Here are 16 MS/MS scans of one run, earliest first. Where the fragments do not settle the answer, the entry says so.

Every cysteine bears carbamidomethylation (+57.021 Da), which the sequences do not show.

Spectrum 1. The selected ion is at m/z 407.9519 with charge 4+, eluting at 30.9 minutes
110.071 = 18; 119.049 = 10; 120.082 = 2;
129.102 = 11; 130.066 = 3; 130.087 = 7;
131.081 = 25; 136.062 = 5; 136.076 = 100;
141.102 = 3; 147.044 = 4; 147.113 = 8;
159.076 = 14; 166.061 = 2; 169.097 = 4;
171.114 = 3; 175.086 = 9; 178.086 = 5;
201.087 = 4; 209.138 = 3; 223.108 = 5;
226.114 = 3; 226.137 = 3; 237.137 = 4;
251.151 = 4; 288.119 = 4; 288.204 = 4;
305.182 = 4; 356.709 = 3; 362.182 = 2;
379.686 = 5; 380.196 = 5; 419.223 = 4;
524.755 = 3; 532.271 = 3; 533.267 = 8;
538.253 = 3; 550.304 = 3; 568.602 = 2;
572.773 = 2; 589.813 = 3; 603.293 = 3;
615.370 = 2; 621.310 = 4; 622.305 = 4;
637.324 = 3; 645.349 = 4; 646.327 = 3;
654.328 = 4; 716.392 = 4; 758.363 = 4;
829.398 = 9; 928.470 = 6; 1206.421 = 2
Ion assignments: imm(H) at 110.07 | y1-18 at 129.10 | y1-17 at 130.09 | internal SA-28 at 131.08 | imm(Y) at 136.08 | y1 at 147.11 | internal SA at 159.08 | internal VA at 171.11 | internal AE at 201.09 | a2 at 223.11 | internal HV at 237.14 | internal LH at 251.15 | internal SAE at 288.12 | y3 at 305.18 | internal ELH-18 at 362.18 | y6^2 at 379.69 | internal ELH at 380.20 | y4 at 419.22 | y9-17^2 at 524.76 | y9^2 at 533.27 | y10^2 at 589.81 | y5-18 at 603.29 | y5 at 621.31 | y11^2 at 654.33 | y6 at 758.36 | y7 at 829.40 | y8 at 928.47
Matches:
- YSAELHVAHW[+15.9949]NSAK: moderate, 75%
- something unlisted: very weak, 25%

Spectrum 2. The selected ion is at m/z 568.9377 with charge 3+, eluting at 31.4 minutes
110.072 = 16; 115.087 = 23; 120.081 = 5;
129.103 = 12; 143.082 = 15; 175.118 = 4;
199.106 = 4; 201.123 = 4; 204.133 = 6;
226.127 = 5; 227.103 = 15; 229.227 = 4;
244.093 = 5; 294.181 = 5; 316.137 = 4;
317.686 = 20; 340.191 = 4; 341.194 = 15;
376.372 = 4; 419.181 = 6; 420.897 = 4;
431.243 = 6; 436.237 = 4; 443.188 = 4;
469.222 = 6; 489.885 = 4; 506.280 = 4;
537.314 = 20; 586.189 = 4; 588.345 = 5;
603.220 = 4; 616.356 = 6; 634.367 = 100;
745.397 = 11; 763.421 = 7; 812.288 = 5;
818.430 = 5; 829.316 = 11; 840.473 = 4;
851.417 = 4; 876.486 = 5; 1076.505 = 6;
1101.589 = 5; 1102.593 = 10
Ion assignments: imm(H) at 110.07 | a2 at 115.09 | y1-18 at 129.10 | b2 at 143.08 | internal PE-28 at 199.11 | y2 at 204.13 | internal PE at 227.10 | internal NE at 244.09 | internal PPV at 294.18 | y6^2 at 317.69 | y3 at 341.19 | internal PPVH at 431.24 | b5 at 443.19 | y5 at 537.31 | b6-17 at 586.19 | b6 at 603.22 | y6 at 634.37 | b8-17 at 812.29 | b8 at 829.32 | y8 at 876.49 | y10 at 1102.59
Matches:
- AAGNECPELQ[+0.9840]PPVHGK: very strong, 99%
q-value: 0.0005 | Taxon: Homo sapiens | Order taken from the database: G3-E5, P7-E8, L9-Q10, P12-V13, G15-K16

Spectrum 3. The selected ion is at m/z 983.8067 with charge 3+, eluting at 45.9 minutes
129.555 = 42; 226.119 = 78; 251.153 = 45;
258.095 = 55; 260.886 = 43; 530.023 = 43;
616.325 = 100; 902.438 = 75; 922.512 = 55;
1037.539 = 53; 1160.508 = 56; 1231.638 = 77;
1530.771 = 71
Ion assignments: internal QP at 226.12 | b2 at 251.15 | y12^2 at 616.33 | b8 at 902.44 | y9 at 922.51 | y10 at 1037.54 | y12 at 1231.64 | y15 at 1530.77
Matches:
- IHYTSTAQPCPYPMAPPN[+0.9840]GHVSPVQAK: weak, 60%
- something unlisted: weak, 40%

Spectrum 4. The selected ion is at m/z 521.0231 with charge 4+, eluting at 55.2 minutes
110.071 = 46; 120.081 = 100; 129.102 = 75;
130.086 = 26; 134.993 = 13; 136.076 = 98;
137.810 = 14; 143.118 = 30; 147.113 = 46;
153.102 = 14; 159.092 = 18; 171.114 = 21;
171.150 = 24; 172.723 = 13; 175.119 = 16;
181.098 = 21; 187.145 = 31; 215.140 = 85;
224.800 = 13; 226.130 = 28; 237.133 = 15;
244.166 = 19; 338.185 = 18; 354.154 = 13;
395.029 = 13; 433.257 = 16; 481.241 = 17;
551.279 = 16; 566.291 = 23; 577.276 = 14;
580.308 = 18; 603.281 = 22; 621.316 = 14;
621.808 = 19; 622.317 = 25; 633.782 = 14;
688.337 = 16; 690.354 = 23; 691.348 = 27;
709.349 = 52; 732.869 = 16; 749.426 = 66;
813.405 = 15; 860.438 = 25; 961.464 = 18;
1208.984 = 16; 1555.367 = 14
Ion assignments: imm(H) at 110.07 | imm(F) at 120.08 | y1-18 at 129.10 | y1-17 at 130.09 | y1 at 147.11 | b2 at 237.13 | b3 at 338.19 | b4-18 at 433.26 | y8^2 at 481.24 | y4 at 551.28 | y10^2 at 566.29 | b5 at 580.31 | y11-18^2 at 621.32 | y11-17^2 at 621.81 | y5 at 688.34 | b6-18 at 691.35 | b6 at 709.35 | y8 at 961.46
Matches:
- VHTIEEIQGLTTAHEQFK: very strong, 99%
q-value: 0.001 | Taxon: Homo sapiens | Order taken from the database: V1-H2, I4-E5, I7-Q8, G9-L10, T11-A13, E15-F17

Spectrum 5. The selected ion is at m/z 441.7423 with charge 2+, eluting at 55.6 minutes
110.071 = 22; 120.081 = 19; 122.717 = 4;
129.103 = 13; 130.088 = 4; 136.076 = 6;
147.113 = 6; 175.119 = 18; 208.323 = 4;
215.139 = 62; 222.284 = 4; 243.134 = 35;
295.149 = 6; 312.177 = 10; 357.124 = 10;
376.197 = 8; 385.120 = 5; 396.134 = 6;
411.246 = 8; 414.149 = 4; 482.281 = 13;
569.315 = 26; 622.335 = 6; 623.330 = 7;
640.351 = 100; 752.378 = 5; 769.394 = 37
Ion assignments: imm(H) at 110.07 | y1 at 175.12 | a2 at 215.14 | b2 at 243.13 | y2-17 at 295.15 | y2 at 312.18 | y7-18^2 at 376.20 | y3 at 411.25 | y4 at 482.28 | y5 at 569.32 | y6-18 at 622.34 | y6-17 at 623.33 | y6 at 640.35 | y7 at 769.39
Matches:
- LEASAVHR: very strong, 99%
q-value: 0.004 | Taxon: Homo sapiens | Order taken from the database: none

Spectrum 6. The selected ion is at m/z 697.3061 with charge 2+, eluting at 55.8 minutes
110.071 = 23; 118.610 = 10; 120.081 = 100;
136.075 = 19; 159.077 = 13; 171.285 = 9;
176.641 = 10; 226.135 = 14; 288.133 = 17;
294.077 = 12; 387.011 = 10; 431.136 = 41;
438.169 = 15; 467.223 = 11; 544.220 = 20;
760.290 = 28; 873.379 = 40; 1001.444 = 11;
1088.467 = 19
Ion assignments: imm(H) at 110.07 | imm(F) at 120.08 | b2 at 159.08 | b3-18 at 288.13 | y2 at 294.08 | y3 at 431.14 | internal SELH at 467.22 | y4 at 544.22 | y6 at 760.29 | y7 at 873.38 | y8 at 1001.44 | y9 at 1088.47
Matches:
- GTFSQLSELHCD: very strong, 99%
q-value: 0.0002 | Taxon: Homo sapiens | Order taken from the database: G1-T2, S7-E8, C11-D12

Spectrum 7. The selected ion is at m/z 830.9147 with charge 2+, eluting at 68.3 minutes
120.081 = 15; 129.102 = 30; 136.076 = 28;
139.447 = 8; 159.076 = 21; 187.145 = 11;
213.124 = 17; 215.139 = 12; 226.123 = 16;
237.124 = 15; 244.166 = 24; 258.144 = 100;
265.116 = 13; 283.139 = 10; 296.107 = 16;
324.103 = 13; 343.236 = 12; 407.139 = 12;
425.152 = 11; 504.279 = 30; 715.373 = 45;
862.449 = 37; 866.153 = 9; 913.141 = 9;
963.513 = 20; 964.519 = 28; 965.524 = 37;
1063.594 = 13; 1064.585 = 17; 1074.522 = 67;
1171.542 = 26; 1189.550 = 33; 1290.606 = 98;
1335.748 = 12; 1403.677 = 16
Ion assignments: imm(F) at 120.08 | y1-18 at 129.10 | imm(Y) at 136.08 | b2 at 159.08 | internal IT-28 at 187.15 | internal IT at 215.14 | y2 at 244.17 | b3 at 258.14 | y4 at 504.28 | y6 at 715.37 | y7 at 862.45 | y9 at 1074.52 | y10-18 at 1171.54 | y10 at 1189.55 | y11 at 1290.61 | y12 at 1403.68
Matches:
- TGVITS[+27.9949]PDFPNPYPK: strong, 90%
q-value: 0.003 | Taxon: Homo sapiens | Order taken from the database: T1-G2, P7-D8, P10-N11, P12-Y13, P14-K15

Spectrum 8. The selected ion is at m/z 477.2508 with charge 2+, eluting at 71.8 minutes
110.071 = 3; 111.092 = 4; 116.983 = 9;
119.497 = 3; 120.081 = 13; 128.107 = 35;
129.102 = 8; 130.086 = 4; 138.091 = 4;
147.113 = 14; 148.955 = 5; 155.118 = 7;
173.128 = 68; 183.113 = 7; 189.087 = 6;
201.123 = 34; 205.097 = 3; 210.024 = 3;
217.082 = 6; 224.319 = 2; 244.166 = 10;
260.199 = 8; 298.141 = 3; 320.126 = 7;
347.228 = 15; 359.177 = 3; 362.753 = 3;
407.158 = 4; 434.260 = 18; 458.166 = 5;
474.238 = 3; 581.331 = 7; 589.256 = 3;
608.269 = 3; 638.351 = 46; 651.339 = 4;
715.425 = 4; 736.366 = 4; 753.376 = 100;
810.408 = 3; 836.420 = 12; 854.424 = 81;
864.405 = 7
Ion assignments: imm(F) at 120.08 | y1-18 at 129.10 | y1-17 at 130.09 | y1 at 147.11 | a2 at 173.13 | b2-18 at 183.11 | internal TD-28 at 189.09 | b2 at 201.12 | internal GF at 205.10 | internal TD at 217.08 | y2 at 260.20 | b3-18 at 298.14 | internal DGF at 320.13 | y3 at 347.23 | internal DGFS at 407.16 | y4 at 434.26 | y5 at 581.33 | b6-18 at 589.26 | y6 at 638.35 | y7 at 753.38 | y8-18 at 836.42 | y8 at 854.42
Matches:
- VTDGFSSLK: very strong, 99%
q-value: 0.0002 | Taxon: Homo sapiens | Order taken from the database: none

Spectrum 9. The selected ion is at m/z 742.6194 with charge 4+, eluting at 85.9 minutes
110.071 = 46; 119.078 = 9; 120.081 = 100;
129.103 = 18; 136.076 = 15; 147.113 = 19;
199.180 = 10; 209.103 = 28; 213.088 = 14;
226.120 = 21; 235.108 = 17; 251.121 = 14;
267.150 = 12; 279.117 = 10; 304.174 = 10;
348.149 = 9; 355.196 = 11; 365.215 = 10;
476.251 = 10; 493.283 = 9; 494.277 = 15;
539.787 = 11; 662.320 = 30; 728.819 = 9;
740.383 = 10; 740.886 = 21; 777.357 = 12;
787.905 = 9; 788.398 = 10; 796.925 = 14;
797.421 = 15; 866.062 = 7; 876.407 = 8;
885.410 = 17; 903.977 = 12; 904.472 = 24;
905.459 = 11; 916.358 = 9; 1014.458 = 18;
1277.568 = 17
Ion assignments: imm(H) at 110.07 | imm(F) at 120.08 | y1-18 at 129.10 | imm(Y) at 136.08 | y1 at 147.11 | b2 at 209.10 | b3-18 at 304.17 | y3 at 365.22 | y4-17 at 476.25 | y4 at 493.28 | b5 at 494.28 | b7-17 at 662.32 | b14^2 at 740.38 | b15-18^2 at 787.91 | b15-17^2 at 788.40 | b15^2 at 796.93 | b15^2 isotope at 797.42 | y7 at 885.41 | b17^2 at 903.98 | b17^2 isotope at 904.47 | y8 at 1014.46
Matches:
- HALTAQGTSELRVDLVDFEDNYQFAK: strong, 90%
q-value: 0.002 | Taxon: Homo sapiens | Order taken from the database: H1-A2, L3-A5, Q6-D14, V16-D17, D20-Y22, F24-A25

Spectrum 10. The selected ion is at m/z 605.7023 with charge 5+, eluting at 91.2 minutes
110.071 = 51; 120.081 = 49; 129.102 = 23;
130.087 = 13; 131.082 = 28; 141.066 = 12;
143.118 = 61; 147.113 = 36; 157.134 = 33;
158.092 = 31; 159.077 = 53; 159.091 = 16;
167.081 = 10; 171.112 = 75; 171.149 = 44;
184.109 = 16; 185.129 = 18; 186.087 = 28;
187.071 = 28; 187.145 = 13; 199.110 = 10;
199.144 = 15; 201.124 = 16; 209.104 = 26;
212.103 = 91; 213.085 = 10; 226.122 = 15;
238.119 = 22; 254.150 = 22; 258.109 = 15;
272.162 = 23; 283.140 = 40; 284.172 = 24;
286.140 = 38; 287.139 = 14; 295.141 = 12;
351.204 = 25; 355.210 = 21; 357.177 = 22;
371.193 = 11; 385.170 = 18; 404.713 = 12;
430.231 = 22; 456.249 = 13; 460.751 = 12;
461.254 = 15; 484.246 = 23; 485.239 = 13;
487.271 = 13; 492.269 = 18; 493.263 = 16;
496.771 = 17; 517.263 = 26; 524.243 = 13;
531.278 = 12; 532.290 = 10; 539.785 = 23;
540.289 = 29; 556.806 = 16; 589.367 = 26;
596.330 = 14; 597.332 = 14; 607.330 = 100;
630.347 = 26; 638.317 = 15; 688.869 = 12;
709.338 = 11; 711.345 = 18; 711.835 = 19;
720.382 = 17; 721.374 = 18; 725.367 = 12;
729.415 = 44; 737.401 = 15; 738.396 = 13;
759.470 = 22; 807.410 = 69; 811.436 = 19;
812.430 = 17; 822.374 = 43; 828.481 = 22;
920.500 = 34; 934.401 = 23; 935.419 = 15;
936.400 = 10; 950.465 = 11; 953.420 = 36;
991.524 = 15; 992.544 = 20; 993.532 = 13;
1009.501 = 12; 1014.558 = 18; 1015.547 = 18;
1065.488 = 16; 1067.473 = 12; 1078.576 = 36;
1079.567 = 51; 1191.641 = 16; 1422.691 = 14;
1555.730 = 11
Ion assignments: imm(H) at 110.07 | y1-18 at 129.10 | y1-17 at 130.09 | a2 at 143.12 | y1 at 147.11 | b2 at 171.11 | internal ALS-18 at 254.15 | internal ADA at 258.11 | internal ALS at 272.16 | internal PNA at 283.14 | y2 at 284.17 | b3 at 286.14 | y3 at 355.21 | b4 at 357.18 | internal ADAL at 371.19 | y8^2 at 460.75 | y9-18^2 at 487.27 | y4 at 492.27 | y10-17^2 at 531.28 | y10^2 at 539.79 | y10^2 isotope at 540.29 | y11^2 at 596.33 | y13^2 at 688.87 | y6 at 720.38 | y14^2 at 737.40 | y7 at 807.41 | y8 at 920.50 | y9 at 991.52 | y10 at 1078.58 | y11 at 1191.64
Matches:
- VADALT[+27.9949]NAVAHVDDMPNALSALSDLHAHK: moderate, 70%
- something unlisted: very weak, 30%

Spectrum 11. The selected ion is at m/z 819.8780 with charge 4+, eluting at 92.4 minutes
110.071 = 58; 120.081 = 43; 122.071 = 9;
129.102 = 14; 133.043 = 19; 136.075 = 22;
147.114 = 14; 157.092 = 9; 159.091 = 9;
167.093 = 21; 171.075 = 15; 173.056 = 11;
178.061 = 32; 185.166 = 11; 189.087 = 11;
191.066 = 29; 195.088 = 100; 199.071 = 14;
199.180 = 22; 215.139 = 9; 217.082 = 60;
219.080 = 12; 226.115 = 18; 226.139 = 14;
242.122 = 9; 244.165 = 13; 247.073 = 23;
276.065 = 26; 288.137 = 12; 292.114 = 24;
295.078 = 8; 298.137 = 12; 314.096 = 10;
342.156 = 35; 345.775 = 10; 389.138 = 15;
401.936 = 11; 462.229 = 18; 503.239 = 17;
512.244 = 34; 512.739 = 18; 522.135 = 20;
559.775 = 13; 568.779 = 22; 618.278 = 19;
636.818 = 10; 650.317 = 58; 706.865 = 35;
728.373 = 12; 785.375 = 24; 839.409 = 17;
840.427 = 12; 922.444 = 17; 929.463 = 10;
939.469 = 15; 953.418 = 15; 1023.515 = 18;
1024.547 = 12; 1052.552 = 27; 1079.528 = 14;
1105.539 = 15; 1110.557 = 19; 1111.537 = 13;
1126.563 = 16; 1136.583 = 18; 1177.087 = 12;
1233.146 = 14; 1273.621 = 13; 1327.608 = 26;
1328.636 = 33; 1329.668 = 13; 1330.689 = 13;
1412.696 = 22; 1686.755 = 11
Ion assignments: imm(H) at 110.07 | imm(F) at 120.08 | imm(C(cam)) at 133.04 | imm(Y) at 136.08 | imm(W) at 159.09 | a2 at 167.09 | y2-18 at 173.06 | internal DT-28 at 189.09 | y2 at 191.07 | b2 at 195.09 | internal DT-18 at 199.07 | internal TI at 215.14 | internal DT at 217.08 | internal DM-28 at 219.08 | internal DM at 247.07 | internal DC at 276.07 | y3 at 292.11 | b3 at 342.16 | b9-18^2 at 503.24 | b9^2 at 512.24 | internal CDMD at 522.14 | b10-18^2 at 559.78 | b10^2 at 568.78 | b11^2 at 650.32 | b12^2 at 706.87 | b7 at 785.38 | b8 at 922.44 | b19^2 at 1126.56 | b12 at 1412.70
Matches:
- GHFLSGWHTIYLPDCRPLTVLCDMDTDG: strong, 90%
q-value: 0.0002 | Taxon: Homo sapiens | Order taken from the database: G1-H2, L4-W7, P13-T19, V20-D25, D27-G28

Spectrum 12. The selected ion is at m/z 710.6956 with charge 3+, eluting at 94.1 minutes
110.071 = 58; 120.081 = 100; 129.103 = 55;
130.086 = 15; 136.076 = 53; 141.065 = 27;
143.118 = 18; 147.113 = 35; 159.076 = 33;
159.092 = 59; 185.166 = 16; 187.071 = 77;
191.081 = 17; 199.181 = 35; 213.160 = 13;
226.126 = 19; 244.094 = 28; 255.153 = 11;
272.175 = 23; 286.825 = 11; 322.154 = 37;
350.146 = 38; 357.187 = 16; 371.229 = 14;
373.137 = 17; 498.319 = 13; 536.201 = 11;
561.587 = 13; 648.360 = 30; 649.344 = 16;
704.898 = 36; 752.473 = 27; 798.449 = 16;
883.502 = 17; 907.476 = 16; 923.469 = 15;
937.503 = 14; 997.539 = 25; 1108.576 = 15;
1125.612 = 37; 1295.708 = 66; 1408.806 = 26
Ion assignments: imm(H) at 110.07 | y1-18 at 129.10 | y1-17 at 130.09 | imm(Y) at 136.08 | y1 at 147.11 | a2 at 159.08 | imm(W) at 159.09 | b2 at 187.07 | b3 at 244.09 | y3-18 at 371.23 | b4 at 373.14 | b5 at 536.20 | y11^2 at 648.36 | y12^2 at 704.90 | y6 at 752.47 | y7 at 883.50 | y8 at 997.54 | y9-17 at 1108.58 | y9 at 1125.61 | y11 at 1295.71 | y12 at 1408.81
Matches:
- ADGEYWLGLQNMHLLT[+27.9949]LK: strong, 85%
- something unlisted: very weak, 15%
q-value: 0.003 | Taxon: Homo sapiens | Order taken from the database: A1-D2, G8-L9, H13-L17

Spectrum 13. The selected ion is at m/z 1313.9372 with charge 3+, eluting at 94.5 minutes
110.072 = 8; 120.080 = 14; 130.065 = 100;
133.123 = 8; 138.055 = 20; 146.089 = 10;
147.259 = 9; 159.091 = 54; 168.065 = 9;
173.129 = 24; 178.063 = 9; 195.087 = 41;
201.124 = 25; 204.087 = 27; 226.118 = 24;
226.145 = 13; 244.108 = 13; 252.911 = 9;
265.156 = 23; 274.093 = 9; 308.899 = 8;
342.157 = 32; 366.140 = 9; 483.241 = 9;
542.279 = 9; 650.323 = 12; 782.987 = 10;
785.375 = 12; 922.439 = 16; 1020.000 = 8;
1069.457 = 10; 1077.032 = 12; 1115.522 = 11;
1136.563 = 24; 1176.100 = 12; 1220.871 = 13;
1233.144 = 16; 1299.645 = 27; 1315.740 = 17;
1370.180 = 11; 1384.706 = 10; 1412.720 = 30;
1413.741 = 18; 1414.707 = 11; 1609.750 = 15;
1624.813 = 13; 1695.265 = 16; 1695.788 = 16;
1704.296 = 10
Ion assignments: imm(H) at 110.07 | imm(F) at 120.08 | imm(W) at 159.09 | b2 at 195.09 | y2 at 265.16 | b3 at 342.16 | b5 at 542.28 | b11^2 at 650.32 | b7 at 785.38 | b8 at 922.44 | b10 at 1136.56 | b20^2 at 1176.10 | b11 at 1299.65 | b23^2 at 1370.18 | b12 at 1412.72 | b14 at 1624.81
Matches:
- GHFLSGWHTIYLPDCRPLTVLCDM[+15.9949]DTDGGGWTVF: weak, 60%
- GHFLSGWHTIYLPDCRPLTVLCDMDTDGGGW[+15.9949]TVF: very weak, 25%
Localization is not certain.
Taxon: Homo sapiens

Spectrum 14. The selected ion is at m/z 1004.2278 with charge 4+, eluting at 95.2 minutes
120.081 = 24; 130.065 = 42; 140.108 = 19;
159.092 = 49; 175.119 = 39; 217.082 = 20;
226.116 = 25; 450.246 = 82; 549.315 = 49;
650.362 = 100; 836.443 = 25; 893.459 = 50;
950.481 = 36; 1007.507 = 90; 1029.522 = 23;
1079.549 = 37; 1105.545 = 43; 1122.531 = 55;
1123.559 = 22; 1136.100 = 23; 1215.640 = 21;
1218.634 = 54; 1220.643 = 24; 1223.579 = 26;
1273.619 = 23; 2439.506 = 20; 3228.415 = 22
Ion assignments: imm(F) at 120.08 | imm(W) at 159.09 | y1 at 175.12 | internal DT at 217.08 | y3 at 450.25 | y4 at 549.32 | y5 at 650.36 | y6 at 836.44 | y7 at 893.46 | y8 at 950.48 | y9 at 1007.51 | b17^2 at 1029.52 | b9 at 1105.55 | y10 at 1122.53 | b10 at 1218.63 | y11 at 1223.58
Matches:
- FLSGWHTIYLPDCRPLTVLCDMDTDGGGWTVFQR: strong, 90%
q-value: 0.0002 | Order taken from the database: F1-Y9, P11-T17, V18-D23, F32-Q33

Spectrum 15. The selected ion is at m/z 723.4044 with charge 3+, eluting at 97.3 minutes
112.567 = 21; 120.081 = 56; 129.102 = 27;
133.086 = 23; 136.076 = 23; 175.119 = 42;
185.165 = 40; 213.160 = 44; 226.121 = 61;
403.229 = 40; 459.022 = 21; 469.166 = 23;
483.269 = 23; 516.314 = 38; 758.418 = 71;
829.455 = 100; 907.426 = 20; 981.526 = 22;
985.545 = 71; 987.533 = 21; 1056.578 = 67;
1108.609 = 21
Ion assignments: y1 at 175.12 | a2 at 185.17 | b2 at 213.16 | y3 at 403.23 | y4 at 516.31 | y6 at 758.42 | y7 at 829.46 | b9-18 at 981.53 | y9 at 985.55 | y10 at 1056.58
Matches:
- VLLDLQETSLAGVANQLLDR: strong, 90%
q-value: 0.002 | Taxon: Homo sapiens | Order taken from the database: V1-L2, L3-L10, G12-V13, N15-Q16, L18-D19

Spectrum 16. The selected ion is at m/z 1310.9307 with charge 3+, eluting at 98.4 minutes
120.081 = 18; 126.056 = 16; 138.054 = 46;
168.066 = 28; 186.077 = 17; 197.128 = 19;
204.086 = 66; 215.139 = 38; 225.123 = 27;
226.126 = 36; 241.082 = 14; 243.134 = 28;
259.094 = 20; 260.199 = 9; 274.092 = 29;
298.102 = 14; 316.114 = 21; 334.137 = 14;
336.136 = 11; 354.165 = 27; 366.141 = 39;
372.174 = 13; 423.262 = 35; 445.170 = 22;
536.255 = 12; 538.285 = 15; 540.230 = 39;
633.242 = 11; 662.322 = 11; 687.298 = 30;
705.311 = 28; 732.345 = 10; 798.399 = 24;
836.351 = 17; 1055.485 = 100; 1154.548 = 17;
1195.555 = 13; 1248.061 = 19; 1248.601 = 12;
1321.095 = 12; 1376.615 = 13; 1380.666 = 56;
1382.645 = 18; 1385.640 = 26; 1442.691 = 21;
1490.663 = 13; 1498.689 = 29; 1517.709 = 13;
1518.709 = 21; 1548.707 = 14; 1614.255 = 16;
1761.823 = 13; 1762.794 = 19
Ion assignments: imm(F) at 120.08 | internal VP at 197.13 | a2 at 215.14 | b2-18 at 225.12 | internal EE-18 at 241.08 | b2 at 243.13 | internal EE at 259.09 | y2 at 260.20 | internal EEG-18 at 298.10 | internal EEG at 316.11 | internal EGF at 334.14 | internal GFM at 336.14 | b3-18 at 354.17 | b3 at 372.17 | y3 at 423.26 | y4 at 538.29 | b5-18 at 540.23 | b6-18 at 687.30 | b6 at 705.31 | y6 at 798.40 | b7 at 836.35 | y8 at 1055.49 | y9 at 1154.55 | y21^2 at 1321.10 | y22-17^2 at 1376.62 | y11 at 1380.67 | y24^2 at 1498.69 | y12 at 1517.71 | y12 isotope at 1518.71 | b13-18 at 1548.71
Matches:
- ELEEGFMVNLQFEDIFDIEDHPEVPCPYDYIK: strong, 90%
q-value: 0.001 | Taxon: Homo sapiens | Order taken from the database: E1-L2, E4-F6, N9-Q11, F12-D20, P22-E23, P25-C26, P27-Y28, I31-K32

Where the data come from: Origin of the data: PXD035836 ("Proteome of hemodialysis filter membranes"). Sample from Homo sapiens. Enzymatic digestion was performed using trypsin. Dissociation method: HCD.